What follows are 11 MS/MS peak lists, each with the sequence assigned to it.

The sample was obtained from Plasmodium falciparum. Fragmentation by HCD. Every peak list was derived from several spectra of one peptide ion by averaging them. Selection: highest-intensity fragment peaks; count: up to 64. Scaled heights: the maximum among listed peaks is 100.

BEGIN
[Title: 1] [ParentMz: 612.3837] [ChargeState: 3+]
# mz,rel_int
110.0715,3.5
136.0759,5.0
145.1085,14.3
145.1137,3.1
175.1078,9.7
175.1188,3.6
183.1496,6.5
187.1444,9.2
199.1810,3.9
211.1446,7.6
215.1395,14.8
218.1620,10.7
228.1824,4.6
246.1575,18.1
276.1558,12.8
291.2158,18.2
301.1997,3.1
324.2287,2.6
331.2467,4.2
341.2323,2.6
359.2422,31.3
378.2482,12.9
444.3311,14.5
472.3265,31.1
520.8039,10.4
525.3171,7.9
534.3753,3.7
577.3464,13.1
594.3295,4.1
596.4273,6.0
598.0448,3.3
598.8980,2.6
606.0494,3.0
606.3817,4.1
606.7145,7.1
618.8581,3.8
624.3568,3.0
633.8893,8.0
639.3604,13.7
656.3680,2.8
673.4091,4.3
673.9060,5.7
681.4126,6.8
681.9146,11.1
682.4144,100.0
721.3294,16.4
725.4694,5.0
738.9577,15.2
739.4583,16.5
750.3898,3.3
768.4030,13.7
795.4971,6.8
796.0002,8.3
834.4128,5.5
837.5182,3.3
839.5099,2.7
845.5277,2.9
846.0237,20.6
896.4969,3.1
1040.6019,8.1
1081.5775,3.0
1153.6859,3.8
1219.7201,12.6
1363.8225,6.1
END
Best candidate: [iTRAQ4plex]-TLLPLLK[iTRAQ4plex]ENFSK[iTRAQ4plex] (prob. 0.99)
Residues the ladder does not order: none
Explained peaks:
291.22: y1
378.25: y2
525.32: y3
639.36: y4
768.40: y5
1040.60: y6
520.80: y6 2+
1153.69: y7
577.35: y7 2+
633.89: y8 2+
1363.82: y9
682.41: y9 2+
738.96: y10 2+
795.50: y11 2+
246.16: b1
359.24: b2
472.33: b3
534.38: b7 2+
598.90: b8 2+
750.39: y5-H2O
673.41: y9-H2O 2+
673.91: y9-NH3 2+
341.23: b2-H2O
218.16: a1
331.25: a2
444.33: a3
606.38: precursor-H2O 3+
606.71: precursor-NH3 3+
183.15: int. LP-CO
211.14: int. LP
324.23: int. LLP
596.43: int. PLLK[iTRAQ4plex]
725.47: int. PLLK[iTRAQ4plex]E
839.51: int. PLLK[iTRAQ4plex]EN
145.11: whole tag
739.46: y10 2+ iso1
796.00: y11 2+ iso1

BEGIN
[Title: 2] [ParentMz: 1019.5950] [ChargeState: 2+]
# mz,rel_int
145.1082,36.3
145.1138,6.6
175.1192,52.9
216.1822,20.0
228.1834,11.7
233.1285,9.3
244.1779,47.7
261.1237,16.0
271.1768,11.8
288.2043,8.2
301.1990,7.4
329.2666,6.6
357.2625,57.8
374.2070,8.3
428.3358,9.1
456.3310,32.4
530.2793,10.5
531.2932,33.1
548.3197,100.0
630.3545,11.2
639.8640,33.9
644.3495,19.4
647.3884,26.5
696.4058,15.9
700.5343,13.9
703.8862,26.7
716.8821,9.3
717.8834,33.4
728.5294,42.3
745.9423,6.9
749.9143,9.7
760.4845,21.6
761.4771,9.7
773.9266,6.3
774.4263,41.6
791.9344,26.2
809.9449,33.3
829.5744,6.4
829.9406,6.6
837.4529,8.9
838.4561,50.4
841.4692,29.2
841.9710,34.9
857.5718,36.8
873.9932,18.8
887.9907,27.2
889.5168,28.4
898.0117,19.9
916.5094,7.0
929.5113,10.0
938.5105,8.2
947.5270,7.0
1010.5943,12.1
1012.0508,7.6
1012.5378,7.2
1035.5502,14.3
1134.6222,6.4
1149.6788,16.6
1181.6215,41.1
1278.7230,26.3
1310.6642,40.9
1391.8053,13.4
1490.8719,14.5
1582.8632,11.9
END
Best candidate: [iTRAQ4plex]-VIVK[iTRAQ4plex]EYEEIVPYLR (prob. 0.99)
Residues the ladder does not order: Y6-E7, P11-Y12
Explained peaks:
175.12: y1
288.20: y2
548.32: y4
647.39: y5
889.52: y7
1181.62: y9
1310.66: y10
1582.86: y11
791.93: y11 2+
841.47: y12 2+
898.01: y13 2+
244.18: b1
357.26: b2
456.33: b3
728.53: b4
857.57: b5
1149.68: b7
1278.72: b8
639.86: b8 2+
1391.81: b9
696.41: b9 2+
1490.87: b10
745.94: b10 2+
271.18: y2-NH3
531.29: y4-NH3
216.18: a1
329.27: a2
428.34: a3
700.53: a4
829.57: a5
1010.59: precursor-H2O 2+
233.13: int. PY-CO
261.12: int. PY
374.21: int. PYL
145.11: whole tag
841.97: y12 2+ iso1

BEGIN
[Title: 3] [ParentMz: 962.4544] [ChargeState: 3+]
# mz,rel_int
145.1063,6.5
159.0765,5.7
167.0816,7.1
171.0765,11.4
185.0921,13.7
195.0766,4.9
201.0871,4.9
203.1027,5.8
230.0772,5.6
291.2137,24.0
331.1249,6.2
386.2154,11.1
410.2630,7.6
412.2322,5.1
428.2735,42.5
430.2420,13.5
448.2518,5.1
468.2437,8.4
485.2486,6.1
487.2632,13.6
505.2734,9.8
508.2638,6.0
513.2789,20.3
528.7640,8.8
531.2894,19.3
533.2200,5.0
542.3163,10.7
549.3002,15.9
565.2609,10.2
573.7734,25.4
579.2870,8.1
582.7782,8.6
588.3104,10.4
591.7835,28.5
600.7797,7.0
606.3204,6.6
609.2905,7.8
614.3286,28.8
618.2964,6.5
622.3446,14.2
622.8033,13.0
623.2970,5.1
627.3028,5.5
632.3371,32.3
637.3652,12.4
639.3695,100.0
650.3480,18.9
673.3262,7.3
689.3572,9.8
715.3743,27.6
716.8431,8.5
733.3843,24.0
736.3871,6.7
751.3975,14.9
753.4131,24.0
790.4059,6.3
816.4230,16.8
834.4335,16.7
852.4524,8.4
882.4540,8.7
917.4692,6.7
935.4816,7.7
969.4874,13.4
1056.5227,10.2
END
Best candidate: [iTRAQ4plex]-TTTTTTTTNDAEASTSTSSENPNHK[iTRAQ4plex] (prob. 0.99)
Residues the ladder does not order: T1-T3, T7-A13
Explained peaks:
291.21: y1
428.27: y2
542.32: y3
639.37: y4
753.41: y5
882.45: y6
969.49: y7
485.25: y7 2+
1056.52: y8
528.76: y8 2+
579.29: y9 2+
622.80: y10 2+
673.33: y11 2+
716.84: y12 2+
448.25: b3
549.30: b4
650.35: b5
751.40: b6
410.26: y2-H2O
622.34: y4-NH3
736.39: y5-NH3
430.24: b3-H2O
531.29: b4-H2O
632.34: b5-H2O
733.38: b6-H2O
834.43: b7-H2O
935.48: b8-H2O
159.08: int. AS
185.09: int. TT-H2O
201.09: int. AE
203.10: int. TT
230.08: int. ND
331.12: int. TND
145.11: whole tag
623.30: y10 2+ iso1

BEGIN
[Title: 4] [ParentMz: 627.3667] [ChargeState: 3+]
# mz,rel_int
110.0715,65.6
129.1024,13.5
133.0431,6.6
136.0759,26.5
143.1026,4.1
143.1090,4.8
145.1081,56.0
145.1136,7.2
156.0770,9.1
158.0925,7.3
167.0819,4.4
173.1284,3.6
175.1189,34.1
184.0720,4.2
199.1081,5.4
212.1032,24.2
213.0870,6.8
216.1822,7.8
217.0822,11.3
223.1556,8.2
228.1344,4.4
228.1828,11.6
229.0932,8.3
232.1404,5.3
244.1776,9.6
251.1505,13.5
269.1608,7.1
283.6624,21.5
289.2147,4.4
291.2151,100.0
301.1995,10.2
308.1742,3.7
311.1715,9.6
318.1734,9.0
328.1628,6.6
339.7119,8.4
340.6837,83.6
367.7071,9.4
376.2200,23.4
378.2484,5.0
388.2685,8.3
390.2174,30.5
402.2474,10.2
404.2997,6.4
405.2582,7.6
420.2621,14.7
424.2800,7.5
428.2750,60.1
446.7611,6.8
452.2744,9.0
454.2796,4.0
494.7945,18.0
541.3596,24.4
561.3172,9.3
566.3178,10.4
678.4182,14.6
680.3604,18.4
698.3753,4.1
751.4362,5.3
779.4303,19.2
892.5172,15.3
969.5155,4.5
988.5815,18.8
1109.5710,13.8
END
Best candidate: [iTRAQ4plex]-VAHNNVLPNVHLHK[iTRAQ4plex] (prob. 0.99)
Residues the ladder does not order: A2-H3, P8-V10
Explained peaks:
291.22: y1
428.28: y2
541.36: y3
678.42: y4
339.71: y4 2+
988.58: y7
494.79: y7 2+
244.18: b1
452.27: b3
566.32: b4
283.66: b4 2+
680.36: b5
340.68: b5 2+
779.43: b6
390.22: b6 2+
892.52: b7
446.76: b7 2+
216.18: a1
424.28: a3
751.44: a6
212.10: int. PN
223.16: int. HL-CO
229.09: int. NN
251.15: int. HL
311.17: int. PNV
328.16: int. NNV
561.32: int. PNVHL
698.38: int. PNVHLH
110.07: H immonium
145.11: whole tag

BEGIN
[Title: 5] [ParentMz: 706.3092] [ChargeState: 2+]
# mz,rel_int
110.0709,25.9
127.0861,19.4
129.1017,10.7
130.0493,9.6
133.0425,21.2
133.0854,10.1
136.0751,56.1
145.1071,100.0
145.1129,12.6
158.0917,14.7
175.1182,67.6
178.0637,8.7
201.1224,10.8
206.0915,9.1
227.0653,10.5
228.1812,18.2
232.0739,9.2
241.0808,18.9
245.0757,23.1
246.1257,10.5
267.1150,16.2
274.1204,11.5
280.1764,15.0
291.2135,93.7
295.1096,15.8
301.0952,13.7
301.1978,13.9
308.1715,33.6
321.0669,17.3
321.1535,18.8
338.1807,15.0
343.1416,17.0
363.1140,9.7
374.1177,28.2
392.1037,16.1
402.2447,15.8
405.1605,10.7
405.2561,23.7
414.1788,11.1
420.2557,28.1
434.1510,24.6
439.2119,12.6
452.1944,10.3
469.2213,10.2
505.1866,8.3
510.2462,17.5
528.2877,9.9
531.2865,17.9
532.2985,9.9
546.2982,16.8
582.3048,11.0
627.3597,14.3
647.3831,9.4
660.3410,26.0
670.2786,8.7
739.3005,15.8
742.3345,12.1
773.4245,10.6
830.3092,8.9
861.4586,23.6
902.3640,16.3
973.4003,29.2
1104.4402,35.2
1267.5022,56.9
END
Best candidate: [iTRAQ4plex]-YMAC[Carbamidomethyl]C[Carbamidomethyl]LMYR (prob. 0.99)
Residues the ladder does not order: none
Explained peaks:
175.12: y1
338.18: y2
469.22: y3
582.30: y4
742.33: y5
902.36: y6
973.40: y7
1104.44: y8
308.17: b1
439.21: b2
510.25: b3
670.28: b4
830.31: b5
158.09: y1-NH3
321.15: y2-NH3
452.19: y3-NH3
280.18: a1
363.11: int. MAC[Carbamidomethyl]
392.10: int. AC[Carbamidomethyl]C[Carbamidomethyl]
405.16: int. C[Carbamidomethyl]LM
434.15: int. C[Carbamidomethyl]C[Carbamidomethyl]L
505.19: int. AC[Carbamidomethyl]C[Carbamidomethyl]L
133.04: C(cam) immonium
136.08: Y immonium
145.11: whole tag

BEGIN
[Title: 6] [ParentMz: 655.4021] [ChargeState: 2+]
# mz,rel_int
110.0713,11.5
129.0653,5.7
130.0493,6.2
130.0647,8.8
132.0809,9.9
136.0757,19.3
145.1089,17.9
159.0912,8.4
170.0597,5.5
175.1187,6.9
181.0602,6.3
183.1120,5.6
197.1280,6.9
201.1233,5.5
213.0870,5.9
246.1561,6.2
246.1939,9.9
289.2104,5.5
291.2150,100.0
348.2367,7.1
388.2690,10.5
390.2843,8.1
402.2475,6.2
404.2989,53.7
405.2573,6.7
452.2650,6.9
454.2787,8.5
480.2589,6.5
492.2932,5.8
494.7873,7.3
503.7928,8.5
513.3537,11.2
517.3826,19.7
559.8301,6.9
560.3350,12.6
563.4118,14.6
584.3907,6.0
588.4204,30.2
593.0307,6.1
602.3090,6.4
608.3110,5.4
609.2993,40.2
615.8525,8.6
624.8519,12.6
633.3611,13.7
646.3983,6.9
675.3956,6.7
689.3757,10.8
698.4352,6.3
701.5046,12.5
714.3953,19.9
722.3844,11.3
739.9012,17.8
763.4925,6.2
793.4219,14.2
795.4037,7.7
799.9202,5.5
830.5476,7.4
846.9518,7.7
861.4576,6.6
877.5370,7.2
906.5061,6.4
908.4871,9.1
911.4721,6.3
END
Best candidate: [iTRAQ4plex]-TSFEIALLK[iTRAQ4plex] (prob. 0.99)
Residues the ladder does not order: S2-F3
Explained peaks:
291.22: y1
404.30: y2
517.38: y3
588.42: y4
701.50: y5
830.55: y6
246.16: b1
480.26: b3
609.30: b4
722.38: b5
793.42: b6
906.51: b7
452.27: a3
646.40: precursor-H2O 2+
145.11: whole tag

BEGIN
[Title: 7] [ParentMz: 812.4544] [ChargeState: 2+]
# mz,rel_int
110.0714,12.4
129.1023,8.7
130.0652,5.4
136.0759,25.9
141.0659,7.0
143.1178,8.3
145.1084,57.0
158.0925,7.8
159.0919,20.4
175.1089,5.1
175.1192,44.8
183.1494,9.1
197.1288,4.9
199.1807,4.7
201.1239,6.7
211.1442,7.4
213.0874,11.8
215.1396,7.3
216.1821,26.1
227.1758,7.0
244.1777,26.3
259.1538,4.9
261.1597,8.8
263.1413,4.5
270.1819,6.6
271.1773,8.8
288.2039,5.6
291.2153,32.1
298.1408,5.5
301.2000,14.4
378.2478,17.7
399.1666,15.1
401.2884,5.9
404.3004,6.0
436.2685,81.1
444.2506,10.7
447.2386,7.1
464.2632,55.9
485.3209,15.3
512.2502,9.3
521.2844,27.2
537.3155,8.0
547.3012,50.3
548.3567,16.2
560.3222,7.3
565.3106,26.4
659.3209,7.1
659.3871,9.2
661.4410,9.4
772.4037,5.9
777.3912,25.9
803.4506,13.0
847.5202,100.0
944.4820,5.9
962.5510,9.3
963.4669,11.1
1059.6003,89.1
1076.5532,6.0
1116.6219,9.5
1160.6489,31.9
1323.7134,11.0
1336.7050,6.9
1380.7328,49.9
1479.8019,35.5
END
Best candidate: [iTRAQ4plex]-VGYTPDWIFLLR (prob. 0.99)
Residues the ladder does not order: none
Explained peaks:
175.12: y1
288.20: y2
401.29: y3
548.36: y4
661.44: y5
847.52: y6
962.55: y7
1059.60: y8
1160.65: y9
1323.71: y10
1380.73: y11
244.18: b1
301.20: b2
464.26: b3
565.31: b4
777.39: b6
963.47: b7
1076.55: b8
1336.71: b10
158.09: y1-NH3
271.18: y2-NH3
547.30: b4-H2O
216.18: a1
436.27: a3
537.32: a4
803.45: precursor-H2O 2+
199.18: int. LL-CO
213.09: int. PD
227.18: int. LL
261.16: int. IF
399.17: int. PDW
447.24: int. WIF
512.25: int. PDWI
560.32: int. WIFL
659.32: int. PDWIF
772.40: int. PDWIFL
136.08: Y immonium
159.09: W immonium
145.11: whole tag

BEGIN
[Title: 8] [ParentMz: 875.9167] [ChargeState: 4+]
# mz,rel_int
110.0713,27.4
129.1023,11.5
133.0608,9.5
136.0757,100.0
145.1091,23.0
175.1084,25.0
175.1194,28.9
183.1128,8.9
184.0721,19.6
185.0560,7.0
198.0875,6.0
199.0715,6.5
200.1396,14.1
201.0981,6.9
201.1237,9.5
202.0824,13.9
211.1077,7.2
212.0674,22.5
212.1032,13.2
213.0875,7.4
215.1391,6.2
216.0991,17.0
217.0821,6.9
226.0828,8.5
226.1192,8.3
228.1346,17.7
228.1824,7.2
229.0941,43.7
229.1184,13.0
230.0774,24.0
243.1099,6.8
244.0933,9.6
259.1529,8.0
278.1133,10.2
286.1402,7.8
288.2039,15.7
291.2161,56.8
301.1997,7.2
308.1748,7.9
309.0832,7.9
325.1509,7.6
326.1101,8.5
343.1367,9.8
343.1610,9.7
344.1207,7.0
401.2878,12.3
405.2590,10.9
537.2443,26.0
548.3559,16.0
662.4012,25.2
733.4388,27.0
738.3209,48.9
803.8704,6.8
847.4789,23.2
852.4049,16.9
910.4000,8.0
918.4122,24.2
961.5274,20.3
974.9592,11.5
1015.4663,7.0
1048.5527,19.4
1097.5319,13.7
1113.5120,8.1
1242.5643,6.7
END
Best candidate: [iTRAQ4plex]-YNDSNIYNNNIHNNIYNNNSNNANFIIR (prob. 0.99)
Residues the ladder does not order: N2-D3, S4-N5, I6-N9, N10-H12, N13-N19
Explained peaks:
175.12: y1
288.20: y2
401.29: y3
548.36: y4
662.40: y5
733.44: y6
847.48: y7
961.53: y8
1048.55: y9
308.17: b1
537.24: b3
738.32: b5
1242.56: b9
803.87: b12 2+
184.07: int. SN-H2O
200.14: int. NI-CO
201.10: int. NN-CO
202.08: int. SN
228.13: int. NI
229.09: int. NN
230.08: int. ND
278.11: int. YN
343.14: int. NNN
110.07: H immonium
136.08: Y immonium
145.11: whole tag

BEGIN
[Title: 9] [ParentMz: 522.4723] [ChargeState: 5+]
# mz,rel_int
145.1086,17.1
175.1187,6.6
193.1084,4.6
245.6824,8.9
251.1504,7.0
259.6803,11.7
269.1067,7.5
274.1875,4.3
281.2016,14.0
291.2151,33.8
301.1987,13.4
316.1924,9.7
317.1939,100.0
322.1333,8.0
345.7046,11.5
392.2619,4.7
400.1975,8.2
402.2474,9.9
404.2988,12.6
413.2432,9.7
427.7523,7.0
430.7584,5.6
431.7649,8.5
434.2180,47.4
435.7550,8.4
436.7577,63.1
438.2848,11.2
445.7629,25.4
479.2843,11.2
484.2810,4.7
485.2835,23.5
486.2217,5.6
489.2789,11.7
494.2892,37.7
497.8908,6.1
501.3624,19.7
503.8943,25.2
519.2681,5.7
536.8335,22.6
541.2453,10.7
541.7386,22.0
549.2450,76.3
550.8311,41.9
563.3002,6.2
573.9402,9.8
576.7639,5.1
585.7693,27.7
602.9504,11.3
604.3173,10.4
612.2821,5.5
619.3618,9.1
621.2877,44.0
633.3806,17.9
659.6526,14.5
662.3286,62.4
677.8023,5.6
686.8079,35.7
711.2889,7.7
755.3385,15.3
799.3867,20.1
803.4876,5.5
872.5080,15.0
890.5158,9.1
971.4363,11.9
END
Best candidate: [iTRAQ4plex]-TK[iTRAQ4plex]NGLSPIHMAAQGDHLDC[Carbamidomethyl]VR (prob. 0.99)
Residues the ladder does not order: T1-K2, G4-L5, P7-I8, A12-Q13, G14-D15
Explained peaks:
175.12: y1
274.19: y2
434.22: y3
549.25: y4
662.33: y5
799.39: y6
400.20: y6 2+
971.44: y8
486.22: y8 2+
585.77: y10 2+
621.29: y11 2+
686.81: y12 2+
755.34: y13 2+
503.89: y13 3+
573.94: y15 3+
602.95: y16 3+
659.65: y18 3+
259.68: b2 2+
541.25: y9-H2O 2+
541.74: y9-NH3 2+
576.76: y10-H2O 2+
612.28: y11-H2O 2+
677.80: y12-H2O 2+
872.51: b6-NH3
436.76: b6-NH3 2+
485.28: b7-NH3 2+
251.15: int. IH
269.11: int. HM
145.11: whole tag

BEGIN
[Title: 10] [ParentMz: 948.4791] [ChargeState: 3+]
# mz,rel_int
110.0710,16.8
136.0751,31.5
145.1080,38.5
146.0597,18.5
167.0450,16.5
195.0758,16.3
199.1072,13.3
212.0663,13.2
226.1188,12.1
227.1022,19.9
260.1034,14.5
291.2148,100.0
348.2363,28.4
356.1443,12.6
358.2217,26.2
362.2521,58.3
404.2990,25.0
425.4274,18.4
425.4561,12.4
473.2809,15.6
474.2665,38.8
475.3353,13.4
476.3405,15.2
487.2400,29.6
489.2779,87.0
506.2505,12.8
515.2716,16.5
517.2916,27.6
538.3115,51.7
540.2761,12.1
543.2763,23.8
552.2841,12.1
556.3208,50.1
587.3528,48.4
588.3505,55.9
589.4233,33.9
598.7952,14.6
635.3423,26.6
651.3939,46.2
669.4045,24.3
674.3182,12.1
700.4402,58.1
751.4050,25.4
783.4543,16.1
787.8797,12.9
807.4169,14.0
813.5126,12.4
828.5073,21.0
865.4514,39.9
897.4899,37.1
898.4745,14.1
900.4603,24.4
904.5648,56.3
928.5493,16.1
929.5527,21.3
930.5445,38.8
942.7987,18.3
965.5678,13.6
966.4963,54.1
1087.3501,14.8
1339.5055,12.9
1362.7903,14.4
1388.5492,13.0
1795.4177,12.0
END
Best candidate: [iTRAQ4plex]-VNPTINNMQLINDEHTNYVSLNR (prob. 0.99)
Residues the ladder does not order: V1-N2, P3-T4, M8-L10, I11-N12, D13-E14, S20-R23
Explained peaks:
489.28: y4
588.35: y5
751.41: y6
865.45: y7
966.50: y8
552.28: y9 2+
674.32: y11 2+
787.88: y13 2+
358.22: b2
556.32: b4
669.40: b5
783.45: b6
897.49: b7
543.28: y9-H2O 2+
538.31: b4-H2O
651.39: b5-H2O
942.80: precursor-NH3 3+
487.24: int. NMQL
540.28: int. PTINN
110.07: H immonium
136.08: Y immonium
145.11: whole tag

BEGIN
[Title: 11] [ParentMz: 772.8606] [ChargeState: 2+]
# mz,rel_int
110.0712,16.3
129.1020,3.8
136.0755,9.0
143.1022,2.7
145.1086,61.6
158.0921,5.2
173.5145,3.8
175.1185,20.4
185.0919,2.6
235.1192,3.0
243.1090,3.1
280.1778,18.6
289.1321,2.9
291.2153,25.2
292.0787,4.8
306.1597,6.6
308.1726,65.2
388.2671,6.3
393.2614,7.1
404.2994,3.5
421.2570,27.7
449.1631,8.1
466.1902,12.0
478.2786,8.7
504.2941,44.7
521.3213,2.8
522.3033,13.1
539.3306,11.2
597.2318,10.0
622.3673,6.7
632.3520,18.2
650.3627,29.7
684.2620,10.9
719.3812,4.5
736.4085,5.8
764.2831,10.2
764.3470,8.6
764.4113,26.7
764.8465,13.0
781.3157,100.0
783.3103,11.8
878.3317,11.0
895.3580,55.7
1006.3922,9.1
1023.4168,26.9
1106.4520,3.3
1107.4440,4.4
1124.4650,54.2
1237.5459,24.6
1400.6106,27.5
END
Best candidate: [iTRAQ4plex]-YITQNPSMC[Carbamidomethyl]MR (prob. 0.99)
Residues the ladder does not order: none
Explained peaks:
175.12: y1
306.16: y2
466.19: y3
597.23: y4
684.26: y5
781.32: y6
895.36: y7
1023.42: y8
1124.47: y9
1237.55: y10
308.17: b1
421.26: b2
522.30: b3
650.36: b4
764.41: b5
158.09: y1-NH3
289.13: y2-NH3
449.16: y3-NH3
764.28: y6-NH3
878.33: y7-NH3
1006.39: y8-NH3
1106.45: y9-H2O
1107.44: y9-NH3
504.29: b3-H2O
632.35: b4-H2O
280.18: a1
393.26: a2
622.37: a4
736.41: a5
764.35: precursor-NH3 2+
185.09: int. PS
243.11: int. QN
292.08: int. MC[Carbamidomethyl]
136.08: Y immonium
145.11: whole tag
764.85: precursor-NH3 2+ iso1